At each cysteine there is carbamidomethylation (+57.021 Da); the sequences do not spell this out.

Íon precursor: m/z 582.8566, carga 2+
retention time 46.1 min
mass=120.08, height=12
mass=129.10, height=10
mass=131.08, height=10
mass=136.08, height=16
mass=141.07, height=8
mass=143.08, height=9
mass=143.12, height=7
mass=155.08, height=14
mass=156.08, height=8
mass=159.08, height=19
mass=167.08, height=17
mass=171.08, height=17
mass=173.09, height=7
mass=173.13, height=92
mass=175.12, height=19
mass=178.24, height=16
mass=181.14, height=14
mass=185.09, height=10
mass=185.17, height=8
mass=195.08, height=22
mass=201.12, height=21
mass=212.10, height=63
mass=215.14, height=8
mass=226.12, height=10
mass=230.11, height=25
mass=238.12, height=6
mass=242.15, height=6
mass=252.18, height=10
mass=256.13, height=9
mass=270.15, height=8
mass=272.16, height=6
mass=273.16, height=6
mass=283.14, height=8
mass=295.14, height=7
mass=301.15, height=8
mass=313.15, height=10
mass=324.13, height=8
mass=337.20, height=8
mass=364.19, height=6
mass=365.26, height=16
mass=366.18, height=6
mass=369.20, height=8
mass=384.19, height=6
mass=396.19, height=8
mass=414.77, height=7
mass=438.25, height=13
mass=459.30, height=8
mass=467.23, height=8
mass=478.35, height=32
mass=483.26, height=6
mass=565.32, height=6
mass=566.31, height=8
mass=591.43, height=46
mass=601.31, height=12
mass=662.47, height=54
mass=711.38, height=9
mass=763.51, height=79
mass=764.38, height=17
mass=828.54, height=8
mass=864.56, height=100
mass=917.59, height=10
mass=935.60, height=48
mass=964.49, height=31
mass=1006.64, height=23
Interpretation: ASAATTAILIAR[+6.0201]
Assignment confidence: very strong
PTMs: a heavy SILAC label on R12
Chemical formula: C44[13C]6H91N15O16
Mass error: +1.5 ppm
Intensity explained: 55%
Cleavages seen: 10 of 11
Protein match: Glia-derived nexin (SERPINE2, P07093)
Location: 354-365
Taxon: Homo sapiens
Observed mass: 1163.699 Da
Residues the ladder does not order: A1-S2
What each peak is: 181.14 (y1); 252.18 (y2); 365.26 (y3); 478.35 (y4); 591.43 (y5); 662.47 (y6); 763.51 (y7); 864.56 (y8); 935.60 (y9); 1006.64 (y10); 159.08 (b2); 230.11 (b3); 301.15 (b4); 917.59 (y9-H2O); 459.30 (y9-H2O++); 141.07 (b2-H2O); 212.10 (b3-H2O); 283.14 (b4-H2O); 384.19 (b5-H2O); 131.08 (a2); 273.16 (a4); 143.08 (int AA); 155.08 (int AT-H2O); 173.09 (int AT)

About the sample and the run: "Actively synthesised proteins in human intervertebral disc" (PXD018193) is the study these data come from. Taxonomy: Homo sapiens. Sample details: material: nucleus pulposus; clinical group: adolescent idiopathic scoliosis (young, non-degenerated); treatment: ex vivo explant culture with heavy arginine and lysine in hypoxia (1% oxygen); time: 7 days; medium: arginine- and lysine-free alpha-MEM with 10% dialysed FBS, Arg6 and Lys4. Digestion enzyme: trypsin. Spectra were recorded on Orbitrap Fusion Lumos using HCD fragmentation.